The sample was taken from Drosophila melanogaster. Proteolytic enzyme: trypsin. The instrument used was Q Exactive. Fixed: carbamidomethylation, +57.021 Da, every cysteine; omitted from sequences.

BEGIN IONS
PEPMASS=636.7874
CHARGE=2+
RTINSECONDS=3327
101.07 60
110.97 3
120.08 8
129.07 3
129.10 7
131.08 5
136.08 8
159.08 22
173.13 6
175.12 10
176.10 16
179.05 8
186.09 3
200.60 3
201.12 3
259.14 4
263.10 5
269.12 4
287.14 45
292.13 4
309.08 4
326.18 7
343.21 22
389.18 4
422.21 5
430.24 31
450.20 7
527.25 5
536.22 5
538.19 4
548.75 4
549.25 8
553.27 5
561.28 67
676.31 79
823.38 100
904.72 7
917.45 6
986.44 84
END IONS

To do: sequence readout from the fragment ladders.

Converting the precursor at m/z 636.7874 (2+) to neutral mass gives 1271.560 Da.

y series, reading in from the C-terminus, initial value water plus a proton (19.018):
y1 175.12: +156.10 = R
y3 343.21: +168.09 = a gap that may be A + P (this step gives no order)
y4 430.24: +87.03 = S
y5 561.28: +131.04 = M
y6 676.31: +115.03 = D
y7 823.38: +147.07 = F
y8 986.44: +163.06 = Y
MH+ minus the last y ion: 286.13 = unidentified residues

b series from the N-terminal end, starting value H+ (1.007):
b2 159.08: +158.07 = a gap that may be A + S, or G + T (this step gives no order)
b3 287.14: +128.06 = Q
b4 450.20: +163.06 = Y

Together the steps give [gap 158.07]QYFDMS[gap 168.09]R, with each open stretch written as its mass.

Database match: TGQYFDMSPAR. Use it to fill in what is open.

TG weighs 158.069, for the gap of 158.07.
PA weighs 168.090, for the gap of 168.09.
Total: 1271.560 Da calculated, 1271.560 Da from the precursor.

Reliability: very high
What each peak is:
mz,ion
175.12,y1
343.21,y3
430.24,y4
561.28,y5
676.31,y6
823.38,y7
986.44,y8
159.08,b2
287.14,b3
450.20,b4
326.18,y3-NH3
548.75,y9-H2O++
269.12,b3-H2O
131.08,a2
259.14,a3
422.21,a4
186.09,internal-GQ
263.10,internal-FD
292.13,internal-QY
101.07,imm. Q
120.08,imm. F
136.08,imm. Y